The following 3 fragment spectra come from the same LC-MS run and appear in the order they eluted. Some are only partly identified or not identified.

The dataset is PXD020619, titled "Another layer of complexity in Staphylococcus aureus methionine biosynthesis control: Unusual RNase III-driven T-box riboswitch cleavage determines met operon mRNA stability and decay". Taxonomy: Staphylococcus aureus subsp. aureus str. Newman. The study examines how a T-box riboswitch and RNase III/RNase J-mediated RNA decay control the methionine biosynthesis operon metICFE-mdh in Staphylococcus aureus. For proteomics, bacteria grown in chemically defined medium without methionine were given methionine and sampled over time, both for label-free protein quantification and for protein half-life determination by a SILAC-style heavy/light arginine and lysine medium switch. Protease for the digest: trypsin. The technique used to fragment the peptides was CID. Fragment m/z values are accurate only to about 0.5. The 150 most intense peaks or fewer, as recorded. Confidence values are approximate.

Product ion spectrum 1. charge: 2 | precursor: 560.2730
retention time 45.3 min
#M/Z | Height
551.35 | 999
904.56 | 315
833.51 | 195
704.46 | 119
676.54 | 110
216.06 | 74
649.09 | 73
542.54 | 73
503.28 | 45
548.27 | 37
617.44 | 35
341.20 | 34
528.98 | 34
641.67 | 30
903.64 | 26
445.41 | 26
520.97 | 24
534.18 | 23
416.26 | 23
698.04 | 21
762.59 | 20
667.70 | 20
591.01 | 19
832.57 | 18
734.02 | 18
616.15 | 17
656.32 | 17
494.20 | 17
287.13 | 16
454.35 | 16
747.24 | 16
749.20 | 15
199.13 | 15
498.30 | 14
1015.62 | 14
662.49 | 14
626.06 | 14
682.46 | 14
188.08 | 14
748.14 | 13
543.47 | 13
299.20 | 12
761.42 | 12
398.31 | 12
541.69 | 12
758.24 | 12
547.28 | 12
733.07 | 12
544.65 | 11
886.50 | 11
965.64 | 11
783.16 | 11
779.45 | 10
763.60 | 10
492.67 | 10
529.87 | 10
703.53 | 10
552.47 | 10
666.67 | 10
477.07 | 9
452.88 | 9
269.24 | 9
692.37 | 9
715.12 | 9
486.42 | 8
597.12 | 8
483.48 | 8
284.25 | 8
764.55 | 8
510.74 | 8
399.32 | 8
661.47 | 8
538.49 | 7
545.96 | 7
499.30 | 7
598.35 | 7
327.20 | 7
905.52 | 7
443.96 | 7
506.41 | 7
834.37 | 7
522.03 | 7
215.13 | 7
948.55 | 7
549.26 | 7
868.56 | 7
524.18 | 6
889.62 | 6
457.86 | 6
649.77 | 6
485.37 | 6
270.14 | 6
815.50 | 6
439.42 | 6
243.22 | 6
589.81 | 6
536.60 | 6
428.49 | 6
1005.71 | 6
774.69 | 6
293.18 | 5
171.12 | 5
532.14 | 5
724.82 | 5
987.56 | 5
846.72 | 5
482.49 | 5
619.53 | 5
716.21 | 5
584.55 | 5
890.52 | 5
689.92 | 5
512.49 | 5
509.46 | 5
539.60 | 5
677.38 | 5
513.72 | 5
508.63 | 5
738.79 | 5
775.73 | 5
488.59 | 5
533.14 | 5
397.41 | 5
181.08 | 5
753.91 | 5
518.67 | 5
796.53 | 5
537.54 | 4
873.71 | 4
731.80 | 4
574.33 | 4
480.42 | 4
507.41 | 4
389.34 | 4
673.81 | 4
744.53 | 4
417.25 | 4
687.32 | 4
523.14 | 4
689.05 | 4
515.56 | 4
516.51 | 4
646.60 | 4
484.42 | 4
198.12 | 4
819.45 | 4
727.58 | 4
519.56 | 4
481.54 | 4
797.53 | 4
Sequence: NTAESYLGEK[+8.0142] (very high, 99%)
Molecular formula: C41[13C]6H74N10[15N]2O19
Precursor mass error: -1.8 ppm
Cleavages seen: 5 of 9
Order taken from the database: N1-T2, Y6-L7, G8-K10
Fragment annotation:
mz,ion
341.20,y3
617.44,y5
704.46,y6
833.51,y7
904.56,y8
216.06,b2
416.26,b4
503.28,b5
551.35,precursor-H2O(2+)
417.25,b4 M+1
834.37,y7 M+1
905.52,y8 M+1

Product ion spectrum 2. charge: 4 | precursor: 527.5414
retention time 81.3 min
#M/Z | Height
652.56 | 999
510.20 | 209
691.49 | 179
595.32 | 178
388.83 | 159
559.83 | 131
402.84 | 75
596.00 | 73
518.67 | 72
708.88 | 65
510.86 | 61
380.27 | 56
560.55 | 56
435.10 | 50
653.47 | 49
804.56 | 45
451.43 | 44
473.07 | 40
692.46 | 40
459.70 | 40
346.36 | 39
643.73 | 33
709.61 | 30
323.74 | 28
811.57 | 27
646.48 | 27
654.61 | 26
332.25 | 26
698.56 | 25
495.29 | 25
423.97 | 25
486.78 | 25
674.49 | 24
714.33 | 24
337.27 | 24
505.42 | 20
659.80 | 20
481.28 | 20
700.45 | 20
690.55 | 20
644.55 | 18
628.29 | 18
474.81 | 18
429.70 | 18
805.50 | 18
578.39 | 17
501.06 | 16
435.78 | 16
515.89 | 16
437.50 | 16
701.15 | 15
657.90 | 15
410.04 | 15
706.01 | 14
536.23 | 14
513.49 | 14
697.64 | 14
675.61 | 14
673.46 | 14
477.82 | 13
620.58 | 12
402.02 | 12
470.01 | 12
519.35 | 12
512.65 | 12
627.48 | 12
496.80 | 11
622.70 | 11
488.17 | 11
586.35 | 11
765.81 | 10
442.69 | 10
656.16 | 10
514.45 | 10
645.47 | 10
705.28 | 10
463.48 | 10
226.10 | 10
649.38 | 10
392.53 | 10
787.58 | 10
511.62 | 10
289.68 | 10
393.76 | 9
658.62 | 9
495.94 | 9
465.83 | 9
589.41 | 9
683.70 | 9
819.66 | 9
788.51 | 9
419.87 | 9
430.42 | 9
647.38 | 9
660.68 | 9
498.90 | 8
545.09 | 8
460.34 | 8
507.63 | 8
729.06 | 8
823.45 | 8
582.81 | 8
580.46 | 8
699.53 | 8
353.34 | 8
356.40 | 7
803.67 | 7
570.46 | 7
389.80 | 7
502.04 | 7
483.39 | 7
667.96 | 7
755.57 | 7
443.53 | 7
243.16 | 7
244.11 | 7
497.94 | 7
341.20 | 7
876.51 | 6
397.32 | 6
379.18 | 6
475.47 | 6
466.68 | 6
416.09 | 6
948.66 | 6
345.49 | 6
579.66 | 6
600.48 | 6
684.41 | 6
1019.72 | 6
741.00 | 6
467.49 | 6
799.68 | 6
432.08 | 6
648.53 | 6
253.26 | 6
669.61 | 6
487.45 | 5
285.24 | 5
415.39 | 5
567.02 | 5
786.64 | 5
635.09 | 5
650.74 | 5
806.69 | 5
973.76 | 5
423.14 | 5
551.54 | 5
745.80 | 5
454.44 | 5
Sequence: unknown

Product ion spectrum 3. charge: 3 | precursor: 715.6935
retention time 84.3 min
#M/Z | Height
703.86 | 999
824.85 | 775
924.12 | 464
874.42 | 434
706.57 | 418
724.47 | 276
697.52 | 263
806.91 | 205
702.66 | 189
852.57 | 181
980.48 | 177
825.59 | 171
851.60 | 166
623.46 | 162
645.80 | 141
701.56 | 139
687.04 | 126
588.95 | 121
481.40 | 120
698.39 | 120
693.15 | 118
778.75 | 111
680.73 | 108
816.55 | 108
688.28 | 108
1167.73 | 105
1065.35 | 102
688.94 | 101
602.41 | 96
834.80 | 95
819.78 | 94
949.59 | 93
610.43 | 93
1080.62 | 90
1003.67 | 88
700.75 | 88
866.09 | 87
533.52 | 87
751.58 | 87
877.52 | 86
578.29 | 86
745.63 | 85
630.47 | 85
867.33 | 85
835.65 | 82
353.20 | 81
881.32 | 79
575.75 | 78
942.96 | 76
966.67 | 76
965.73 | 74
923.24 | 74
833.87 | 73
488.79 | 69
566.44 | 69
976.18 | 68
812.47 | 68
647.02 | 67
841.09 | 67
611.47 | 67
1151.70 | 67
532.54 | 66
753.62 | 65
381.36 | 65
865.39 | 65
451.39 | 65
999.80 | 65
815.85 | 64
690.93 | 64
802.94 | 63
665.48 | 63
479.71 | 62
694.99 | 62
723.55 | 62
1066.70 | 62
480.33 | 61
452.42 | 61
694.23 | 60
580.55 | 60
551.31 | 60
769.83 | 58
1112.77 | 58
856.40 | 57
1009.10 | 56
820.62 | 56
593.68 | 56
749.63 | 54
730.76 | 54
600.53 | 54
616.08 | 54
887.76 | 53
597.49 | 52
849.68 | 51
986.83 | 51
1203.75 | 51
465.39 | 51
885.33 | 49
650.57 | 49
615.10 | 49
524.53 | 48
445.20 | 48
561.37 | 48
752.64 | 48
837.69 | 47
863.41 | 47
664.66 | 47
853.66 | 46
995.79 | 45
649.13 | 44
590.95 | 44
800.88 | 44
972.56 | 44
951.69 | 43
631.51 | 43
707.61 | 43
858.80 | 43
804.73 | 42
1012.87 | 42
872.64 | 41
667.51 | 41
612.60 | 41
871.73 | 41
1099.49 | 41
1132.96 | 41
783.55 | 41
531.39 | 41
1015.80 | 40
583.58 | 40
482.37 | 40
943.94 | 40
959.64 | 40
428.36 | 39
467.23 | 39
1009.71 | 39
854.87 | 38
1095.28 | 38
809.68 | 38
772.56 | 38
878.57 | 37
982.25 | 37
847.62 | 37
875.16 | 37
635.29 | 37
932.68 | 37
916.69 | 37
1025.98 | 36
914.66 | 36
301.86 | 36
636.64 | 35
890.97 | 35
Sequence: QGIVVGTDHSAENITGFYTK[+8.0142] (very high, 99%)
Molecular formula: C88[13C]6H145N23[15N]2O32
Precursor mass error: -2.0 ppm
Cleavages seen: 7 of 19
Order taken from the database: Q1-G2, G6-A11, E12-I14, G16-K20
Fragment annotation:
mz,ion
623.46,y5
724.47,y6
1080.62,y9
824.85,y15(2+)
874.42,y16(2+)
924.12,y17(2+)
980.48,y18(2+)
1065.35,b11
533.52,b11(2+)
588.95,b12-H2O(2+)
645.80,b13-H2O(2+)